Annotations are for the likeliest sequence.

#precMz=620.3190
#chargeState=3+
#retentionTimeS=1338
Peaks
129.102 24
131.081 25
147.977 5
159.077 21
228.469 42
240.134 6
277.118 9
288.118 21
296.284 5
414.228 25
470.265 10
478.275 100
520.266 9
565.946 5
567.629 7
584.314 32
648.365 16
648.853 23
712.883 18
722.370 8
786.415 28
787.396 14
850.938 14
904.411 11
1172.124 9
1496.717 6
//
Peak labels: y1-H2O = 129.102 | a2 = 131.081 | b2 = 159.077 | internal-EF = 277.118 | b3 = 288.118 | y8^2 = 478.275 | y14^3 = 567.629 | y10^2 = 584.314 | y11^2 = 648.365 | y12^2 = 712.883 | y13^2 = 786.415 | y14^2 = 850.938 | b8 = 904.411
Ranked matches:
  SAEFEKPDPTRNPSRK: probable, 90%
PTMs: none
Formula: C79H127N25O27
Calculated mass: 1857.9333 Da
Error: +1.0 ppm
Share of listed intensity explained: 66%
Bond coverage: 6 of 15
Species: Homo sapiens
Observed mass: 1857.935 Da

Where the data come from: Sampled organism(s): Homo sapiens. Pull-down of endogenously NeonGreen-tagged DNA polymerase theta (Polθ) from nuclear extracts of HEK-293T knock-in cells to identify its binding partners, compared with the same beads incubated in extracts of untagged parental HEK cells. The study addresses how Polθ repairs DNA double-strand breaks in mitosis and interacts with homologous recombination proteins; three independent experiments were analysed. Protease: trypsin. Fragmentation: HCD; instrument: Orbitrap Exploris 480.